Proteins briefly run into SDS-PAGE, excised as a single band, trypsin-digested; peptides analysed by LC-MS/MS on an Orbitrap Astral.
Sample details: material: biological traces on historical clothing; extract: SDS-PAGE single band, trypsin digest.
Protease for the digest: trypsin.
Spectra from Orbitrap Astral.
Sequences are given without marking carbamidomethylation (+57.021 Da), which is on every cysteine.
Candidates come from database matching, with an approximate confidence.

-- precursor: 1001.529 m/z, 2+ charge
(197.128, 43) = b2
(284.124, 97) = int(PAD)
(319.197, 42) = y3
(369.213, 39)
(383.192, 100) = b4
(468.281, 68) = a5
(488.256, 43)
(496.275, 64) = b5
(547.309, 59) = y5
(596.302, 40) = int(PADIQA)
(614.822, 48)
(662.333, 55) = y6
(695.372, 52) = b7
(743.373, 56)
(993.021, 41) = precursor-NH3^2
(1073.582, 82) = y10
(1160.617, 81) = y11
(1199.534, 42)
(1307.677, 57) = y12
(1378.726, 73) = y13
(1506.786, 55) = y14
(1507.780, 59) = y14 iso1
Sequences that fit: {"VPADIQAFSLNALDVEATK": "secure, 99%"}
Modified residues: none
Bond coverage: 10 of 18
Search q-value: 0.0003
Observed mass: 2001.043 Da
Order not shown by the fragments: V1-P2, A3-D4, L10-L13, V15-E16, A17-K19